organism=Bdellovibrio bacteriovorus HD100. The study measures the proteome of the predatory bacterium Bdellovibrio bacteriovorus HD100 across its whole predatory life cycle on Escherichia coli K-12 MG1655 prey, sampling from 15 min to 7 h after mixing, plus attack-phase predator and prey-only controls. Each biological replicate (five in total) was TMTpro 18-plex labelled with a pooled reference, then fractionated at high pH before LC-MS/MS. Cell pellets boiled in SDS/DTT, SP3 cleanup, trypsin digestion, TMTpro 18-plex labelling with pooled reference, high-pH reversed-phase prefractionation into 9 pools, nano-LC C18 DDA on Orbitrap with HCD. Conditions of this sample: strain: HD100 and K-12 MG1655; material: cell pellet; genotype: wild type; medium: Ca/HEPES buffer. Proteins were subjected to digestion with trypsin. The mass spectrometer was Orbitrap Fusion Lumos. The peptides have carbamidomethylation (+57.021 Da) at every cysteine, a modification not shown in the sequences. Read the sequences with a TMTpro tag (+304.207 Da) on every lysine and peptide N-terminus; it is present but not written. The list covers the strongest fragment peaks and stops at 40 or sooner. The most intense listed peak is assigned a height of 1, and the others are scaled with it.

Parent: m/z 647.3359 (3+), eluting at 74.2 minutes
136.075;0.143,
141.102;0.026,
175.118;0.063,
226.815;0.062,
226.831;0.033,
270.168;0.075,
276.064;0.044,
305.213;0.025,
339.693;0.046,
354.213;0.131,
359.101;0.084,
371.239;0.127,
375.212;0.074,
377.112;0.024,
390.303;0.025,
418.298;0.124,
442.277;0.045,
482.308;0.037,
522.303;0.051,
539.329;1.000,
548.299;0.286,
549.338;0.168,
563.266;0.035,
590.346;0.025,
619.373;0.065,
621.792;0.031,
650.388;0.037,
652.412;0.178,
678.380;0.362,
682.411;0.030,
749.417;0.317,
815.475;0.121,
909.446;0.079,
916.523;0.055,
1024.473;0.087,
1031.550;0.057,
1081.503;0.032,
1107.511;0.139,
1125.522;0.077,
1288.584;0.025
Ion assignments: y1 +R = 175.118, y3 +PV = 371.239, y4 +A = 442.277, y5 +P = 539.329, y5(2+) = 270.168, y6 +I = 652.412, y7 +Y = 815.475, y8 +T = 916.523, y9 +D = 1031.550, b1 +L = 418.298, b2 +M = 549.338, b3 +E = 678.380, b4 +A = 749.417, b5 +C = 909.446, b6 +D = 1024.473, b7 +T = 1125.522, b8 +Y = 1288.584, y3-17 = 354.213, y5-17 = 522.303, b7-18 = 1107.511, a1 = 390.303, a3 = 650.388, CD internal = 276.064, CDT-18 internal = 359.101, CDT internal = 377.112, immonium Y = 136.075, cleaved tag = 305.213
First choice: LMEACDTYIPAPVR
Certainty: confident
Elemental formula: C79[13C]7H139N19[15N]2O25S2; Calculated mass: 1938.9868 Da; Backbone bonds with an ion: 12 of 13; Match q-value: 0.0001; Source protein: Elongation factor Tu (tuf, Q6MJ00); Residues: 194-207; Organism: Bdellovibrio bacteriovorus; Precursor neutral mass: 1938.986 Da; Order taken from the database: P12-V13